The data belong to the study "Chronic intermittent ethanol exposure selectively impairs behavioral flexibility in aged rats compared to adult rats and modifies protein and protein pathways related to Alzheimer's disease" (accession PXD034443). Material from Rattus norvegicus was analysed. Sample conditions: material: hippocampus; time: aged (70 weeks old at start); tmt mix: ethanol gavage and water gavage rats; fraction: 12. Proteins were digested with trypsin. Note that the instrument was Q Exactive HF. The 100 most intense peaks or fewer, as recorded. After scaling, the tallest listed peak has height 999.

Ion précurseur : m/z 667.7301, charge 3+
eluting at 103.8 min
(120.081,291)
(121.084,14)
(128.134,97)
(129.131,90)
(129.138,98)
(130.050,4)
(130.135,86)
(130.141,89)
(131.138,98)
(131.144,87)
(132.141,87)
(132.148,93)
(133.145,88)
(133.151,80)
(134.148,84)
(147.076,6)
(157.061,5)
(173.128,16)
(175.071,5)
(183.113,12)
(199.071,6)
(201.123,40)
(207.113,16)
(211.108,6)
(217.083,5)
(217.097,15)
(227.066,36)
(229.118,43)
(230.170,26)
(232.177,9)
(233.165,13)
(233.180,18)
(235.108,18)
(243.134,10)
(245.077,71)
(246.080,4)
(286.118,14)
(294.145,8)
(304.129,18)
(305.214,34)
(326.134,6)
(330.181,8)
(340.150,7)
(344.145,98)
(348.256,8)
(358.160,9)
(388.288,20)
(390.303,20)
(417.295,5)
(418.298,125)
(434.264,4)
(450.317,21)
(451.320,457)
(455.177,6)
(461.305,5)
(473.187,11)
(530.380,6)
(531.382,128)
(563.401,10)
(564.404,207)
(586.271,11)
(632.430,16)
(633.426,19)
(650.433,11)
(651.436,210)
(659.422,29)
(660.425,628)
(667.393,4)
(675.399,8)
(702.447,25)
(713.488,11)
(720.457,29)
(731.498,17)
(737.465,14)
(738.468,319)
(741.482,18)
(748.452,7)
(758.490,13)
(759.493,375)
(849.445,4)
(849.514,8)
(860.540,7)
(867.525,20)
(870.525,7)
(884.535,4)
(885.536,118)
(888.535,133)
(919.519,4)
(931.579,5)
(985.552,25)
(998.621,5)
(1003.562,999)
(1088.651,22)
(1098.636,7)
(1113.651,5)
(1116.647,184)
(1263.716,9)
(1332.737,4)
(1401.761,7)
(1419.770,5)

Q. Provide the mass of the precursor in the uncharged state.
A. From (m/z − 1.00728) × 3 we get 2000.168 Da.

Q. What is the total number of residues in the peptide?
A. Length: 12 residues.

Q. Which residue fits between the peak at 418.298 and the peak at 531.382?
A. Taking the difference yields 113.084, in agreement with leucine or isoleucine (L/I), residue mass 113.084.

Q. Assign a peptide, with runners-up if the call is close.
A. (+304.21)-ILEVEDLFSSLK(+304.21)
Posterior probability: 99%
Next best: none

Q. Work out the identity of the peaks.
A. 120.081 immonium F | 121.084 immonium F isotope | 128.134 reporter | 129.131 reporter | 129.138 reporter | 130.135 reporter | 130.141 reporter | 131.138 reporter | 131.144 reporter | 132.141 reporter | 132.148 reporter | 133.145 reporter | 133.151 reporter | 134.148 reporter | 147.076 internal-SS-CO | 157.061 internal-SS-H2O | 173.128 internal-SL-CO | 175.071 internal-SS | 183.113 internal-SL-H2O | 201.123 internal-SL | 207.113 internal-FS-CO | 211.108 internal-EV-H2O | 217.083 internal-ED-CO | 217.097 internal-FS-H2O | 227.066 internal-ED-H2O | 229.118 internal-EV | 235.108 internal-FS | 243.134 internal-LE | 245.077 internal-ED | 246.080 internal-ED isotope | 305.214 intact tag | 326.134 internal-VED-H2O | 340.150 internal-EVE-H2O | 344.145 internal-VED | 358.160 internal-EVE | 390.303 a1 | 418.298 b1 | 434.264 y5-H2O++ | 451.320 y1 | 473.187 internal-EVED | 531.382 b2 | 564.404 y2 | 632.430 a3 | 633.426 y3-H2O | 651.436 y3 | 660.425 b3 | 720.457 y4-H2O | 731.498 a4 | 738.468 y4 | 741.482 b4-H2O | 759.493 b4 | 860.540 a5 | 867.525 y5-H2O | 870.525 b5-H2O | 885.536 y5 | 888.535 b5 | 985.552 b6-H2O | 998.621 y6 | 1003.562 b6 | 1088.651 a7 | 1098.636 b7-H2O | 1113.651 y7 | 1116.647 b7 | 1263.716 b8 | 1332.737 b9-H2O | 1419.770 b10-H2O

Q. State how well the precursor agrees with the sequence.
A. By calculation the m/z is 667.7303, which means an error of -0.3 ppm.